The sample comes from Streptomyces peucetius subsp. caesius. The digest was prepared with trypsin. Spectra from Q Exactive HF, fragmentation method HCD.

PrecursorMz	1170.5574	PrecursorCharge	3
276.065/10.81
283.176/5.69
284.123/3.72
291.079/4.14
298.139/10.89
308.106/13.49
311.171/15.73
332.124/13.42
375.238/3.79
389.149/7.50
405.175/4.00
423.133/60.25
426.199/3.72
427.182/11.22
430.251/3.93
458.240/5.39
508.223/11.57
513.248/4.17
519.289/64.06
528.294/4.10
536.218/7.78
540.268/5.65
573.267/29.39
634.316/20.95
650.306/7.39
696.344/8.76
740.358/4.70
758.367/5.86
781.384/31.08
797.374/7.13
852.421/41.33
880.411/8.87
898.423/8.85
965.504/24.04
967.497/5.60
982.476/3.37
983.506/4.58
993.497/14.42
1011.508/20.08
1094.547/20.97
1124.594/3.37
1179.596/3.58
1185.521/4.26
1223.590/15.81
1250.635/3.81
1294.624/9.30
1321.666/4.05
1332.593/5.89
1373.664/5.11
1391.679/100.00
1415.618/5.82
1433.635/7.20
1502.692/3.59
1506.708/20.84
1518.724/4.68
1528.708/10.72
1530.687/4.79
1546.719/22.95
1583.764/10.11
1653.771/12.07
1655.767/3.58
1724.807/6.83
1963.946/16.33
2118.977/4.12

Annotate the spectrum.
y3 375.24; y5 519.29; y6 634.32; y7 781.38; y8 852.42; y9 965.50; y10 1094.55; y11 1223.59; y12 1294.62; y13 1391.68; y13 2+ 696.34; y14 1506.71; y15 1653.77; y16 1724.81; y17 2+ 898.42; y19 1963.95; y19 2+ 982.48; b2 308.11; b3 423.13; b4 536.22; b10 1185.52; b11 1332.59; b12 1433.64; b13 1546.72; b19 2118.98; y13-H2O 1373.66; b12-H2O 1415.62; b13-H2O 1528.71; a4 508.22; a13 1518.72; int. C(+57.02)D 276.07; int. DPA 284.12; int. PAE 298.14; int. PAAA 311.17; int. C(+57.02)DL 389.15; int. AAFD 405.18; int. PAEE 427.18; int. PAAAF 458.24; int. PGVMQ 513.25; int. PAEEL 540.27; int. PAAAFD 573.27; int. PGVMQH 650.31

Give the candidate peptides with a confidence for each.
FC(+57.02)DLPGVMQHFTIPAAAFDPAEELAFDGSSIR (near certain, 99%)

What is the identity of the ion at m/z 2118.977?
m/z 2118.977 = b19; the first 19 residues (FCDLPGVMQHFTIPAAAFD), charge 1+.

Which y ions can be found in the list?
y3, y5, y6, y7, y8, y9, y10, y11, y12, y13, y14, y15, y16, y17 and y19.

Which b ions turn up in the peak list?
b2, b3, b4, b10, b11, b12, b13 and b19.